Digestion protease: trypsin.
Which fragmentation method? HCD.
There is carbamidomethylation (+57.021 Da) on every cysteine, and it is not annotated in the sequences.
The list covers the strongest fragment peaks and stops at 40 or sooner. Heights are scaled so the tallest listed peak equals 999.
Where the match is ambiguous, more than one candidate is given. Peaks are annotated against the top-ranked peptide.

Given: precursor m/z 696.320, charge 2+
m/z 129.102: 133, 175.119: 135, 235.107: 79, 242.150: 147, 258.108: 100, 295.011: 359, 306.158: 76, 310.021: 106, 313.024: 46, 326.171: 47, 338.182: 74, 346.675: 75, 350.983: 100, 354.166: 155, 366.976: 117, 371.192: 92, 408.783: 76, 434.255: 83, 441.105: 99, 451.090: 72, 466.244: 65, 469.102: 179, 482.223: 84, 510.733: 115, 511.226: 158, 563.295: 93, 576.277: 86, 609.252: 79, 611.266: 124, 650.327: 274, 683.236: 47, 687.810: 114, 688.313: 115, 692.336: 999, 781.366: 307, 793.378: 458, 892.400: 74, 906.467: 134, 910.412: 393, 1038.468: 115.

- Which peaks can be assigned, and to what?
  y7 = 910.41 | y6 = 781.37 | y5 = 650.33 | y8-NH3++ = 511.23 | b3 = 354.17 | internal LQ = 242.15 | y1 = 175.12 | b5 = 611.27 | y8-H2O++ = 510.73 | y8 = 1038.47 | parent-NH3++ iso1 = 688.31 | parent-NH3++ = 687.81 | internal QE = 258.11 | y4 = 563.30 | internal ELQ = 371.19 | y9++ = 576.28 | b4 = 482.22 | y3 = 434.26 | b10++ = 609.25 | y2 = 306.16 | y7-H2O = 892.40 | a3 = 326.17

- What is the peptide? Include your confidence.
  (pyro)-QELQEMSEKMR, confident

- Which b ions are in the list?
  b3, b4, b5 and b10.

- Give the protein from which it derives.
  Chondroitin sulfate N-acetylgalactosaminyltransferase 2 (CSGALNACT2, Q8N6G5), residues 84 to 94.

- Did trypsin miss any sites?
  1, after K9.

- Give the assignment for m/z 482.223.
  You are looking at b4 at m/z 482.223, which corresponds to the first 4 residues (QELQ), charge 1+.